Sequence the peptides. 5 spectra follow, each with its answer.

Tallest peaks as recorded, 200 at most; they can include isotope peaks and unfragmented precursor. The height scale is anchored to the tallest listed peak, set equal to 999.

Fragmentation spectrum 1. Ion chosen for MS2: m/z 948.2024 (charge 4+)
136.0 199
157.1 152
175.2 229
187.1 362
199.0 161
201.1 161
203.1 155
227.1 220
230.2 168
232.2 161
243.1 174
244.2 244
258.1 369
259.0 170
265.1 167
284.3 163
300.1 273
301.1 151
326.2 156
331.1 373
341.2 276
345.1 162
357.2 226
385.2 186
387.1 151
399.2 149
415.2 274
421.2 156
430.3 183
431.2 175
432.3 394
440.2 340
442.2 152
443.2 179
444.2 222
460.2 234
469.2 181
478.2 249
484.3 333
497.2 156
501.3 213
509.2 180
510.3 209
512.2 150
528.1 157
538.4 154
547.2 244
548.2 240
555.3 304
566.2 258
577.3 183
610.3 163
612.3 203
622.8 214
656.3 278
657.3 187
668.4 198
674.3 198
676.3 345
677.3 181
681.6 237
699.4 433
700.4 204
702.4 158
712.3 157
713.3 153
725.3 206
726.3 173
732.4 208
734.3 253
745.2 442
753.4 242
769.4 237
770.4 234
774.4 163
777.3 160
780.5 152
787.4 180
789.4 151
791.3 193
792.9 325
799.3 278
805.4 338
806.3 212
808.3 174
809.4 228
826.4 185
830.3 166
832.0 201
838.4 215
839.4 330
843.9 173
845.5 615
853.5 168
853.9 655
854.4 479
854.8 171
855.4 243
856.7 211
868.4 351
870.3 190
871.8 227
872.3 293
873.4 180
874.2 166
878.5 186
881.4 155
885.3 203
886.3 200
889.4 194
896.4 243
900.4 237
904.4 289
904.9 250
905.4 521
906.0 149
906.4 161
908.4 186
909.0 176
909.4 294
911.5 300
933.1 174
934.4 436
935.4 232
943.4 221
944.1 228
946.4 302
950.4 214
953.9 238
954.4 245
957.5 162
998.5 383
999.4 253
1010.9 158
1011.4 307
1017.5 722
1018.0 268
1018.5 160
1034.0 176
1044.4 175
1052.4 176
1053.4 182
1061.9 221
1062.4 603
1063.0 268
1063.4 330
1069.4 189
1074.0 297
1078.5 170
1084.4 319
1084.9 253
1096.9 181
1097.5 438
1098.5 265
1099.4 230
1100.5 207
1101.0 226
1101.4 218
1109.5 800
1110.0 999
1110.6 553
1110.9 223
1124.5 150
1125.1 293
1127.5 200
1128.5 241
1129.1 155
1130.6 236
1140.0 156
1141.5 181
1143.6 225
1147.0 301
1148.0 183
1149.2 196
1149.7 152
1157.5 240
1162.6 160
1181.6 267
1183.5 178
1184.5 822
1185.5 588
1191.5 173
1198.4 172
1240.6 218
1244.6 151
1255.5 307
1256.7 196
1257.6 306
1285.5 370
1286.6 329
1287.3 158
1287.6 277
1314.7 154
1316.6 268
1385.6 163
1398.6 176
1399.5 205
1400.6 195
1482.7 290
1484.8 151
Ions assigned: y1 +R 175.2; y2 +G 232.2; y3 +I 345.1; y4 +S 432.3; y5 +D 547.2; y6 +E 676.3; y7 +E 805.4; y8 +E 934.4; y9 +Y 1097.5; y10 +S 1184.5; y11 +T 1285.5; y12 +L 1398.6; b3 +VPE 326.2; b8 753.4; b9 +D 868.4; b18(2+) 904.4; b19(2+) +V 953.9; b21(2+) +TD 1062.4; b23(2+) +IG 1147.0; y1-H2O 157.1; y7-H2O 787.4; immonium Y 136.0; y6 isotope 677.3; y7 isotope 806.3; y8 isotope 935.4; y9 isotope 1098.5; y10 isotope 1185.5; y11 isotope 1286.6
Ranked matches:
  VPEPGSSVDEDGGKLPENVTDIGVLTSYEEEDSIGR | 0.99
Modifications: none; Chemical formula: C160H253N41O65; Cleavages seen: 19 of 35; Protein's organism: Trichodesmium erythraeum

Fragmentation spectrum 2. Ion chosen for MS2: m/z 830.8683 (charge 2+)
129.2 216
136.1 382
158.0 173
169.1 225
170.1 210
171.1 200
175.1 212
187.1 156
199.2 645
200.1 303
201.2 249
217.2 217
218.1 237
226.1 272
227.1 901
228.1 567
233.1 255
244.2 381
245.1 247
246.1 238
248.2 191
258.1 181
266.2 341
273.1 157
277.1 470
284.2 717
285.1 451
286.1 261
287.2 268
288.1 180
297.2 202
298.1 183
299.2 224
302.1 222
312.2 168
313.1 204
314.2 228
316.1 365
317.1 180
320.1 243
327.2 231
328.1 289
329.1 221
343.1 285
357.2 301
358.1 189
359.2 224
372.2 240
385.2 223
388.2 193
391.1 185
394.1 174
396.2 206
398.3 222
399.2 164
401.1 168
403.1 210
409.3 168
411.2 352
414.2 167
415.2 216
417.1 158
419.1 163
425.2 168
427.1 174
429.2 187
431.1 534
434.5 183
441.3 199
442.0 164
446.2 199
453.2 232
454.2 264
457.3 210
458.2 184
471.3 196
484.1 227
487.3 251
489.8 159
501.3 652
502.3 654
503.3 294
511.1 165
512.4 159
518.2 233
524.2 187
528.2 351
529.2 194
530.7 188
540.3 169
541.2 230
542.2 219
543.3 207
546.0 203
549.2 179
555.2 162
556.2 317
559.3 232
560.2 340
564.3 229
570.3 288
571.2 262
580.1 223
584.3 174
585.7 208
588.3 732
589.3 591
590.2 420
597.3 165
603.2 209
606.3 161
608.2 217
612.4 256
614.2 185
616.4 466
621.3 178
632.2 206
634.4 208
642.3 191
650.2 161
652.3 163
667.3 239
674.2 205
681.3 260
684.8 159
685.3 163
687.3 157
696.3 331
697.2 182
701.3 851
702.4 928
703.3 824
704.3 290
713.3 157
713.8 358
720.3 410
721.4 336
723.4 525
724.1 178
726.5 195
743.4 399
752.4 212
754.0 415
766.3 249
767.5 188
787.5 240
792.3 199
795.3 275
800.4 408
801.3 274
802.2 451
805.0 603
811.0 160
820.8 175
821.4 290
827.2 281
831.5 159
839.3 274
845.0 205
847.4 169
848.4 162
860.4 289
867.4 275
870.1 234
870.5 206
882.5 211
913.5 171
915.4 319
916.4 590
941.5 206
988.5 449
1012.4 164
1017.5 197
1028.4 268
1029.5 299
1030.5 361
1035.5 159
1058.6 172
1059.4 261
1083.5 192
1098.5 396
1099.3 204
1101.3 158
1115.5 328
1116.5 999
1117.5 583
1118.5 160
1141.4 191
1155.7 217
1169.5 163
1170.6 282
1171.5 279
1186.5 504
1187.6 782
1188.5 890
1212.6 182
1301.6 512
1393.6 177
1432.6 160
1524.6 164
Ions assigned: y2 +HK 284.2; y4 +EF 560.2; y5 +Y 723.4; y6 +F 870.5; y8 +LD 1098.5; y9 +N 1212.6; b3 +GDF 320.1; y2-H2O 266.2; b3-H2O 302.1; b9-H2O 1083.5; y3 or b4-H2O 431.1; immonium Y 136.1; y8 isotope 1099.3
Ranked matches:
  GDFENLDFYEFHK | 0.90
Modifications: none; Chemical formula: C78H101N17O24; Cleavages seen: 7 of 12; Protein's organism: Trichodesmium erythraeum

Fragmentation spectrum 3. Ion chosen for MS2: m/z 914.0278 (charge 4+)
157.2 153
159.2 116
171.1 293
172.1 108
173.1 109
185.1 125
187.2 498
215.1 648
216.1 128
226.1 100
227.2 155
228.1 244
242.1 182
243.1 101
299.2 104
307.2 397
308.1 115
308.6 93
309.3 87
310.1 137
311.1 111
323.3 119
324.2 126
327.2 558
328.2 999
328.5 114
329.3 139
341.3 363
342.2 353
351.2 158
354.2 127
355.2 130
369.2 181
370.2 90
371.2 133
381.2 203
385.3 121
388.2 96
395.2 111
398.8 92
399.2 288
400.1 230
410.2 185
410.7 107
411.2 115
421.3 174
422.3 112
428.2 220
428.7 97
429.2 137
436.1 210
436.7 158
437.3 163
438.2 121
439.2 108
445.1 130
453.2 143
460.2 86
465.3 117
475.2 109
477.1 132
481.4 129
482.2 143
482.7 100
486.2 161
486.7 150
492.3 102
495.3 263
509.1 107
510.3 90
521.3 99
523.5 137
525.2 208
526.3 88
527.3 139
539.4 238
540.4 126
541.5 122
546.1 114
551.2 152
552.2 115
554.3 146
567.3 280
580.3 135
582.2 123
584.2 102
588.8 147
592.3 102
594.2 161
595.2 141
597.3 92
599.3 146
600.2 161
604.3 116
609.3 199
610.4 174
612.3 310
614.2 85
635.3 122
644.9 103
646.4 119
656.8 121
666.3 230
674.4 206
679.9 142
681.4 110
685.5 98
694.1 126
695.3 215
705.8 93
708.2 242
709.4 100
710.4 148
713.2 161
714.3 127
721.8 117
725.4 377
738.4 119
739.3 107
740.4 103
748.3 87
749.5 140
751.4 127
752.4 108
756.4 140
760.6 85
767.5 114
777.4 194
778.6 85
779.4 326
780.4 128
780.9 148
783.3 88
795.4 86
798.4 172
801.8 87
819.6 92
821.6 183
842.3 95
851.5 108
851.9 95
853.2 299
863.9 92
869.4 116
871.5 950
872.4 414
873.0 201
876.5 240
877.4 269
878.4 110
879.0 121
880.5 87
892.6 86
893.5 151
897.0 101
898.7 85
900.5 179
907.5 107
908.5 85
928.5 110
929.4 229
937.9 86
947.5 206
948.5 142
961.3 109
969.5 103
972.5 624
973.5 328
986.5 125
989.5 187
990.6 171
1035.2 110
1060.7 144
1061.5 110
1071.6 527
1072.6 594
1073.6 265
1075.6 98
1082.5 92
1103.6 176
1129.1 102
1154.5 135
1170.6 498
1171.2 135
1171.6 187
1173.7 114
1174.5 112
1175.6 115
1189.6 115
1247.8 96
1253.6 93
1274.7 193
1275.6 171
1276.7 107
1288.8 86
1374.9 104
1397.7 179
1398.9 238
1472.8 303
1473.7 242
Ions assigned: y6 646.4; y8 +PQ 871.5; y9 +T 972.5; y10 +V 1071.6; y11 +V 1170.6; b2 +TL 215.1; b3 +L 328.2; b4 +A 399.2; b6 +PL 609.3; b8 +PI 819.6; b11 +VQE 1175.6; b12 +V 1274.7; b17(2+) 879.0; b21(2+) 1072.6; y2-H2O 242.1; b3-H2O 310.1; b4-H2O 381.2; b9-H2O 900.5; a2 or y3(2+) 187.2; y8 isotope 872.4; y9 isotope 973.5; b12 isotope 1275.6
Ranked matches:
  TLLAPLPIVQEVIINAAQGNSLNLVVTPQSDALIK | 0.90
Modifications: none; Chemical formula: C165H282N42O50; Cleavages seen: 14 of 34; Protein's organism: Trichodesmium erythraeum

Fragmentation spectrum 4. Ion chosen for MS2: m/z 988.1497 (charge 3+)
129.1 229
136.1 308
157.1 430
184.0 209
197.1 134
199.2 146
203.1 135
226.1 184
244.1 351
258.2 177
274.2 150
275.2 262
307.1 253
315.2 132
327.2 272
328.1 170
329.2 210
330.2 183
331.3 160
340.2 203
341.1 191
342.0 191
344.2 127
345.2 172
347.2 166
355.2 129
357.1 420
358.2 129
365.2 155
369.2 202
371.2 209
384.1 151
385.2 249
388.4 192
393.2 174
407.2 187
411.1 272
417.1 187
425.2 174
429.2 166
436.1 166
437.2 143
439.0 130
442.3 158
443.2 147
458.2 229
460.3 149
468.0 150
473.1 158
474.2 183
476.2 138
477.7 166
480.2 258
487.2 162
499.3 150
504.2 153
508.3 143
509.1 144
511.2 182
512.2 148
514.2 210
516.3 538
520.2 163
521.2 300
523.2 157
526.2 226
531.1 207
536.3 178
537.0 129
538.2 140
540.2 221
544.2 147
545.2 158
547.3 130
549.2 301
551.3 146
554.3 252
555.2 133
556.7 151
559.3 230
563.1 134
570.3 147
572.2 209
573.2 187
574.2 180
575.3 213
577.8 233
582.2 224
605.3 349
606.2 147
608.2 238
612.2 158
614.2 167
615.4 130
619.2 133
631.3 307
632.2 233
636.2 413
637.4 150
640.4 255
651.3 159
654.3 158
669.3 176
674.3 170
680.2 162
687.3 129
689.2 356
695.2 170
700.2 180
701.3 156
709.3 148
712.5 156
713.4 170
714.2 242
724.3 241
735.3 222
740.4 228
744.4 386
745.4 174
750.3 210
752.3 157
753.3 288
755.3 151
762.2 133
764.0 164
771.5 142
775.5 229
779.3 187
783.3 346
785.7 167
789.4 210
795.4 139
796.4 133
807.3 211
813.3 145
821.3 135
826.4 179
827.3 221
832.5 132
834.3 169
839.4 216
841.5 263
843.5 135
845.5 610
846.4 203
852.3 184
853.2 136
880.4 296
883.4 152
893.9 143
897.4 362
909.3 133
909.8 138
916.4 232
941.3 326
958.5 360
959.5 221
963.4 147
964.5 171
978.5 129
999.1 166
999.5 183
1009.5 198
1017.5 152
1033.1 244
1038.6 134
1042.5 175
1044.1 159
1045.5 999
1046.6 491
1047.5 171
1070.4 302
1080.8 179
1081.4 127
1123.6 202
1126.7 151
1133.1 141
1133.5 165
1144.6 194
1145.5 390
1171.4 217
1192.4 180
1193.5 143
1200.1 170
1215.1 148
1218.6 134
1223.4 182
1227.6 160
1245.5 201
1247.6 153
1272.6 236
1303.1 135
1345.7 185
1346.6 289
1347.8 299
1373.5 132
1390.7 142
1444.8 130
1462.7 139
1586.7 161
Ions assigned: y2 +KK 275.2; y3 +L 388.4; y4 +Q 516.3; y5 +D 631.3; y6 +L 744.4; y7 +T 845.5; y8 +L 958.5; y9 +S 1045.5; y10 +V 1144.6; y12 +SD 1346.6; y14(2+) +QD 795.4; y22(2+) 1303.1; b2 +DK 244.1; b4 +ND 473.1; b5 +Y 636.2; b6 +F 783.3; b7 +N 897.4; b9 +FT 1145.5; b11 +LD 1373.5; y3-NH3 371.2; y4-NH3 499.3; y10-H2O 1126.7; b2-H2O 226.1; b3-H2O 340.2; b5-NH3 619.2; b15(2+) or y16(2+) 909.8; immonium Y 136.1; b5 isotope 637.4; y6 isotope 745.4; y7 isotope 846.4; y9 isotope 1046.6; y12 isotope 1347.8
Ranked matches:
  DKNDYFNFTLDQDSDVSLTLDQLKK | 0.99
Modifications: none; Chemical formula: C130H200N32O47; Cleavages seen: 18 of 24; Protein's organism: Trichodesmium erythraeum

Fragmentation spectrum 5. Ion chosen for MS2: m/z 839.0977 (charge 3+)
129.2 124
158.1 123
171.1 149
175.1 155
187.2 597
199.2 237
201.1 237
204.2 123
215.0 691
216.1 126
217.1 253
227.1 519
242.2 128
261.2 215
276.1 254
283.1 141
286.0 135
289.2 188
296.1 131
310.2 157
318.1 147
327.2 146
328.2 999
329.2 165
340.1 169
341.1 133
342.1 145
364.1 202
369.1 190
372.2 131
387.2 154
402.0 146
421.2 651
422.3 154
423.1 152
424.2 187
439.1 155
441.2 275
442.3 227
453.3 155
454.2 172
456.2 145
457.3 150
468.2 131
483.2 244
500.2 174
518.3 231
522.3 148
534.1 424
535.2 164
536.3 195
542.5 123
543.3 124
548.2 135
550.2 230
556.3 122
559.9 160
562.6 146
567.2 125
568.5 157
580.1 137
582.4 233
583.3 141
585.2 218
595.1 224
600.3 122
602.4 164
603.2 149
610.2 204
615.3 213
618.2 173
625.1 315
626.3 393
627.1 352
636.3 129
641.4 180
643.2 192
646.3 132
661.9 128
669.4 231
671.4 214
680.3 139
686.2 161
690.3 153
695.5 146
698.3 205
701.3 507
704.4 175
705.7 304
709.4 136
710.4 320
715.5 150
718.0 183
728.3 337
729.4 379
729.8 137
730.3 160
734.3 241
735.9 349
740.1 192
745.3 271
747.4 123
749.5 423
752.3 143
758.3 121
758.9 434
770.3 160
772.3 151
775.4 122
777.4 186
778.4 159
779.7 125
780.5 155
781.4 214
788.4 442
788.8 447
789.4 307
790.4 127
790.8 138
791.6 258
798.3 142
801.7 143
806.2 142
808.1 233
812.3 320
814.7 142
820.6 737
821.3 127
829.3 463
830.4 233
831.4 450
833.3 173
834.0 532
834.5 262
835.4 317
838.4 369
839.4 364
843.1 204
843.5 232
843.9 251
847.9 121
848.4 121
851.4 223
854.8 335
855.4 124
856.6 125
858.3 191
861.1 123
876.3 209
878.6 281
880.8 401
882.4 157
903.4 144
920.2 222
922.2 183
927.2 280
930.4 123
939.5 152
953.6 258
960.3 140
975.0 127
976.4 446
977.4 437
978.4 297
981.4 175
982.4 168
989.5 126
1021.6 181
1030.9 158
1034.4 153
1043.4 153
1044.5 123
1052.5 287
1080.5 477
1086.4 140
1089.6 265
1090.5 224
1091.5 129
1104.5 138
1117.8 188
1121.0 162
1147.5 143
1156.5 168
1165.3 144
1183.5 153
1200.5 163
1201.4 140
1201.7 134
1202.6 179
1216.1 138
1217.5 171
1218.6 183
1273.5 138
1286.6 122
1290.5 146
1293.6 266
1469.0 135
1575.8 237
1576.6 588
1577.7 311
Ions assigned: y2 +GK 204.2; y3 +C(+57.02) 364.1; y4 +G 421.2; y5 +I 534.1; y7 +GH 728.3; y8 +T 829.3; y9 +F 976.4; y10 +L 1089.6; y11 +Q 1217.5; y13(2+) +TC(+57.02) 740.1; y14(2+) +P 788.8; y18(2+) 981.4; b2 +TI 215.0; b3 +I 328.2; b4 +L 441.2; b6 +LS 641.4; y7-H2O 710.4; a2 187.2; b7-H2O or y12-H2O(2+) 680.3; b8 or y8-NH3 812.3; y4 isotope 422.3; y5 isotope 535.2; y8 isotope 830.4; y10 isotope 1090.5
Ranked matches:
  TIILLSGNQPTC(+57.02)QLFTGHIGC(+57.02)GK | 0.99
Modifications: carbamidomethylation on C12 and carbamidomethylation on C21; Chemical formula: C109H179N31O33S2; Cleavages seen: 16 of 22; Protein's organism: Trichodesmium erythraeum

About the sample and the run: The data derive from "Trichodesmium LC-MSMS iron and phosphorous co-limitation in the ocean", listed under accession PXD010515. Sampled organism(s): Trichodesmium erythraeum IMS101. Conditions of this sample: strain: IMS101. The enzyme used for digestion was trypsin. The experiment used Orbitrap Fusion as its mass spectrometer. Expect fragment mass errors of up to 0.5 m/z.